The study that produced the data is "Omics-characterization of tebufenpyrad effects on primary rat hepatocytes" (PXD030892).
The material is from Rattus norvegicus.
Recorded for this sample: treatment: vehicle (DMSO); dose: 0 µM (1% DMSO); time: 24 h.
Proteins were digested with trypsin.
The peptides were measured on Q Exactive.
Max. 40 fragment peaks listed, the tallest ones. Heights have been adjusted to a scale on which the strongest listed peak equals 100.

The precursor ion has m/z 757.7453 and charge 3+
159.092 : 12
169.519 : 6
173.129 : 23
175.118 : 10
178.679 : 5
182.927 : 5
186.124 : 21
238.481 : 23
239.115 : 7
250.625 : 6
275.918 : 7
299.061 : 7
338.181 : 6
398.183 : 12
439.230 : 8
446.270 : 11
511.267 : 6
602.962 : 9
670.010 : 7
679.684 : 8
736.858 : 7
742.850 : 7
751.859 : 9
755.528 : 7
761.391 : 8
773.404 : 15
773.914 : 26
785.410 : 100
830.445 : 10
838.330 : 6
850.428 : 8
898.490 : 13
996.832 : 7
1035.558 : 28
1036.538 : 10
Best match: GKENALLPNWLHLPVGYHGR [strong, 90%]
Mods: none
Elemental formula: C105H159N31O26
Error: +3.0 ppm
Backbone bonds with an ion: 7 of 19
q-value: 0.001
From protein: Fumarylacetoacetase (Fah, P25093)
Measured neutral mass: 2270.214 Da
Peak annotations:
ion	m/z
imm. W	159.09
y1	175.12
b2	186.12
b5 2+	250.63
internal PNW	398.18
internal LPNW	511.27
y13 2+	773.40
y7	785.41
y8	898.49
y9	1035.56